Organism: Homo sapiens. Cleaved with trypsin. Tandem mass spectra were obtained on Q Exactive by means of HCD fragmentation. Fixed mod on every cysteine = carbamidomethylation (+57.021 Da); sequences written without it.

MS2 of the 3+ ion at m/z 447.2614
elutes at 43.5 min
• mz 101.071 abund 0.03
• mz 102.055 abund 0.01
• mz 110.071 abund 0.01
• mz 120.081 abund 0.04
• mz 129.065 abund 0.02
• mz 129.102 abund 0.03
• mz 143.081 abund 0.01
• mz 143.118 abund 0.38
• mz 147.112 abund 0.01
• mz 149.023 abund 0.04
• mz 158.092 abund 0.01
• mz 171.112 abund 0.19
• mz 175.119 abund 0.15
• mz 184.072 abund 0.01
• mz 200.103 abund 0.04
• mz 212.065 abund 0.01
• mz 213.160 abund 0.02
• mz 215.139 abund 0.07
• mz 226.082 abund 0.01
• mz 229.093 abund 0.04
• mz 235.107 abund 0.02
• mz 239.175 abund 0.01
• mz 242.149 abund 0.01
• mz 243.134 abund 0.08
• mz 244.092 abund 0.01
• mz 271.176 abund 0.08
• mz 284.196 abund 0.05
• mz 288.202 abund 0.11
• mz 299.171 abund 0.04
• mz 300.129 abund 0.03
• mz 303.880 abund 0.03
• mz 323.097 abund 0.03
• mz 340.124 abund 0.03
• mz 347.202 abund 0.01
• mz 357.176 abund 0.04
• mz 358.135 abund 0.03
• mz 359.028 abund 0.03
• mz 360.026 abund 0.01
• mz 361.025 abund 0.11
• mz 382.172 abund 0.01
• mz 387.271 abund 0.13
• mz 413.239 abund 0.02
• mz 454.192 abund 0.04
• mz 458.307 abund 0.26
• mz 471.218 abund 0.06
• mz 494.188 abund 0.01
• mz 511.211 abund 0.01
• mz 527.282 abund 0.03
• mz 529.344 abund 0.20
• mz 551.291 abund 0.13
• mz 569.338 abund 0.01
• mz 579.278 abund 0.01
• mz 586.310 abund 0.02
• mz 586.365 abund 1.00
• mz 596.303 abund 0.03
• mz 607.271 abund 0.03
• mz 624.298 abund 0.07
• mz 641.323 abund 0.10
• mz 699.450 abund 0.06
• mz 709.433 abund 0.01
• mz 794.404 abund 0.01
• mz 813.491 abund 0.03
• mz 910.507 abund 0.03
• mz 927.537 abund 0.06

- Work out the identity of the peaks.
  101.071 [GA-CO internal] | 102.055 [imm E] | 129.065 [GA internal] | 143.081 [AA internal] | 143.118 [a2] | 158.092 [y1-NH3] | 171.112 [b2] | 175.119 [y1] | 200.103 [GAA internal] | 213.160 [VL internal] | 215.139 [LE-CO internal] | 226.082 [EN-H2O internal] | 229.093 [NN internal] | 242.149 [LGA internal] | 243.134 [LE internal] | 244.092 [EN internal] | 271.176 [y2-NH3] | 284.196 [b3] | 288.202 [y2] | 299.171 [GAAV internal] | 340.124 [ENN-H2O internal] | 357.176 [LEN internal] | 358.135 [ENN internal] | 387.271 [y3] | 413.239 [b4] | 458.307 [y4] | 471.218 [LENN internal] | 527.282 [b5] | 529.344 [y5] | 569.338 [y6-NH3] | 586.365 [y6] | 624.298 [b6-NH3] | 641.323 [b6] | 699.450 [y7] | 794.404 [b8-NH3] | 813.491 [y8] | 910.507 [y9-NH3] | 927.537 [y9]

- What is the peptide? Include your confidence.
    AVLENNLGAAVLR, secure, 99%

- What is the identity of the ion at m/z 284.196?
  m/z: 284.196 | Ion: b3 | Description: the first 3 residues (AVL), charge 1+